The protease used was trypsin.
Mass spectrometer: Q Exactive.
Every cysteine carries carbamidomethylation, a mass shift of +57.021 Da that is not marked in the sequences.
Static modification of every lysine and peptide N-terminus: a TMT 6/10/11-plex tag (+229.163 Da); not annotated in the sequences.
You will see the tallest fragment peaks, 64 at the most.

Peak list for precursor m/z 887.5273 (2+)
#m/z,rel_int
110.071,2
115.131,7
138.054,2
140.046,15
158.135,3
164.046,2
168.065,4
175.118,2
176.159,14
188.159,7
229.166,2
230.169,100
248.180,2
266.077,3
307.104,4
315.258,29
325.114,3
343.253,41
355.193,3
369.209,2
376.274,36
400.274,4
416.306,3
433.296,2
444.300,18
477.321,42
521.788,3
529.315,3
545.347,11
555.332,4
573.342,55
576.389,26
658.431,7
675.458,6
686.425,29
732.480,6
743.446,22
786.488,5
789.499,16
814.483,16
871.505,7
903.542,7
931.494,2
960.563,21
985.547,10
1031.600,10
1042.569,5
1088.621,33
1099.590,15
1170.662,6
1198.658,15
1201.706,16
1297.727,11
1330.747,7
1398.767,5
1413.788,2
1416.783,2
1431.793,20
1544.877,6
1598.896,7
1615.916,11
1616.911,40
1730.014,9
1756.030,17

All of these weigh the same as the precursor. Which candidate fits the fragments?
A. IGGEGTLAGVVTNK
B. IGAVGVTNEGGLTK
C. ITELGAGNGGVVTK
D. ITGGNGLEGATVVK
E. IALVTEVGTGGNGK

Choice C (ITELGAGNGGVVTK). Series b and y, matched ions: 7 for A, 7 for B, 26 for C, 8 for D and 5 for E.

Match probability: 0.99
Explained peaks: [(376.274, "y1"), (477.321, "y2"), (576.389, "y3"), (675.458, "y4"), (732.480, "y5"), (789.499, "y6"), (903.542, "y7"), (960.563, "y8"), (1031.600, "y9"), (1088.621, "y10"), (1201.706, "y11"), (1330.747, "y12"), (1431.793, "y13"), (343.253, "b1"), (444.300, "b2"), (573.342, "b3"), (686.425, "b4"), (743.446, "b5"), (814.483, "b6"), (871.505, "b7"), (985.547, "b8"), (1042.569, "b9"), (1099.590, "b10"), (1198.658, "b11"), (1297.727, "b12"), (1398.767, "b13"), (658.431, "y4-17"), (1413.788, "y13-18"), (555.332, "b3-18"), (315.258, "a1"), (416.306, "a2"), (545.347, "a3"), (786.488, "a6"), (1170.662, "a11"), (230.169, "cleaved tag")]